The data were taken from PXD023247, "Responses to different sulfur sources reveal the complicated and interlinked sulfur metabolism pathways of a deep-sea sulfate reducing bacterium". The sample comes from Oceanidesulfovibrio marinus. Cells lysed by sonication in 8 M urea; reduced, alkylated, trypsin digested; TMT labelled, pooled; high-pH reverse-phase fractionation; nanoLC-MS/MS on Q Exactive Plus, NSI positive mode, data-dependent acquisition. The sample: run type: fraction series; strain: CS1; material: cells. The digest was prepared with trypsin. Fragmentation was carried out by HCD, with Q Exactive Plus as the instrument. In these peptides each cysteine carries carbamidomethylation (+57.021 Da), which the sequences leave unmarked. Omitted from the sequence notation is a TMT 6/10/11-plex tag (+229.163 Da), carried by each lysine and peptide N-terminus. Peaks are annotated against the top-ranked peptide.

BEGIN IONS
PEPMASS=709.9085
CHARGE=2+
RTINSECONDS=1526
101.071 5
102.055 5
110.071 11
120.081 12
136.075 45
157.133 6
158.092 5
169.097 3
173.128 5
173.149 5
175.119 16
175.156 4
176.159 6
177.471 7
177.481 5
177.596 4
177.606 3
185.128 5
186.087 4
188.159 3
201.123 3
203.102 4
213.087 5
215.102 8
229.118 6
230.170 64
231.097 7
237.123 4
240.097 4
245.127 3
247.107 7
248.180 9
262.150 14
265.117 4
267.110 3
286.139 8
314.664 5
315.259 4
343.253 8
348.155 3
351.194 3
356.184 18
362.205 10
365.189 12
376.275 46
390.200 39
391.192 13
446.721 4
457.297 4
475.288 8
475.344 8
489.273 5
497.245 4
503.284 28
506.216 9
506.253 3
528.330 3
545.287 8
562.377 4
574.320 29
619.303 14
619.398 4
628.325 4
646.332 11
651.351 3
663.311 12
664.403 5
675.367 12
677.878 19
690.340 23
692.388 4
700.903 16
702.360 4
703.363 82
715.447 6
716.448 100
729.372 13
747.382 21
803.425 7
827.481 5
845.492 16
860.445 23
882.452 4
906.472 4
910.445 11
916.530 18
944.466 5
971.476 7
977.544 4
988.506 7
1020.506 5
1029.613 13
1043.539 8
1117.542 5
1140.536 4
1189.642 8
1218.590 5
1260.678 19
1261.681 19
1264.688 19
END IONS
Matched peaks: y1 (376.275); y2 (475.344); y3 (562.377); y4 (619.398); y5 (716.448); y6 (845.492); y7 (916.530); y8 (1029.613); b1 (390.200); b2 (503.284); b3 (574.320); b4 (703.363); b7 (944.466); b8 (1043.539); y6-H2O (827.481); a1 (362.205); a2 (475.288); a4 (675.367); parent-H2O 2+ (700.903); E immonium (102.055); tag ion (230.170)
Best match: CLAEPGSVK
Confidence in the match: 0.99
Alternative assignments: n/a
Formula: C56[13C]8H109N13[15N]2O18S; Monoisotopic mass: 1417.8005 Da; Error: +1.4 ppm; Bond coverage: 8 of 8; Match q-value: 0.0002
Probably co-isolated: SGGNTTYTEQGLALDESR/3 at m/z 710.02, with y1 (175.119); y2 (262.150); y3 (391.192); y4 (506.216); b4 (545.287); y5 (619.303); b5 (646.332); y6 (690.340); b6 (747.382); y7 (803.425); y8 (860.445); b7 (910.445); y9 (988.506); y10 (1117.542); b9 (1140.536); y11 (1218.590)